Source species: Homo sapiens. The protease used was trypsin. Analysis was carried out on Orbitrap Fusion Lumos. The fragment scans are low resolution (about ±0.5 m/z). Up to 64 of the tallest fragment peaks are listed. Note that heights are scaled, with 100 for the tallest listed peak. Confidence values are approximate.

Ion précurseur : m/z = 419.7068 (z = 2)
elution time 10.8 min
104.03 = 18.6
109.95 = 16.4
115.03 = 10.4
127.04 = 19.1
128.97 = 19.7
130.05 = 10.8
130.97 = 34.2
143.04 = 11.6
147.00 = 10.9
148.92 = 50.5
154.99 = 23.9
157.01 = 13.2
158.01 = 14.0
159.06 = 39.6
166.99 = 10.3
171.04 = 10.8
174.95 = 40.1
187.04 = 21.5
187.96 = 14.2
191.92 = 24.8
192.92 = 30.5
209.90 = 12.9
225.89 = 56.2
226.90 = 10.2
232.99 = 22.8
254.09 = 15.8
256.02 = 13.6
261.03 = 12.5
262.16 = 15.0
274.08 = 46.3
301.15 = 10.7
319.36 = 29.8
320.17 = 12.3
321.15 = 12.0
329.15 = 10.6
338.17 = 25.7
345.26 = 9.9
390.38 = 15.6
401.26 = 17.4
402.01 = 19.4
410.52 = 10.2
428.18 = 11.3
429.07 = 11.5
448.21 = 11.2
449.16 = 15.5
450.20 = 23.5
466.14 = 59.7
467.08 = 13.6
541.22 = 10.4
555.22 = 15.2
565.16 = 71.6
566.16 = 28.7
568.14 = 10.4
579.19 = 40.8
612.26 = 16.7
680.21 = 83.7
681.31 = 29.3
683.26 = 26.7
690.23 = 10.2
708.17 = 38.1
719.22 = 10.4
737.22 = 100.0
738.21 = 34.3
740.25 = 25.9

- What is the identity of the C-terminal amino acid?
  The residue is arginine (R).

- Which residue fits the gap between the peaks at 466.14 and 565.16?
  A residue mass of 99.07, that of valine (V), matches the observed gap of 99.02.

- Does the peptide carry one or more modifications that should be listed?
  No, none to report.

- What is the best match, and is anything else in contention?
  TGDVQYR
Match confidence: 99%

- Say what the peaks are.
  a_2 130.97 | y_1-H2O 157.01 | y_1-NH3 158.01 | b_2 159.06 | y_1 174.95 | b_3-H2O 256.02 | b_3 274.08 | y_2 338.17 | precursor-H2O++ 410.52 | y_3-H2O 448.21 | y_3-NH3 449.16 | y_3 466.14 | y_3 isotope 467.08 | y_4 565.16 | y_4 isotope 566.16 | y_5 680.21 | y_5 isotope 681.31 | y_6 737.22 | y_6 isotope 738.21

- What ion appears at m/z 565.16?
  The peak at m/z 565.16 is y_4: the last 4 residues (VQYR), charge 1+.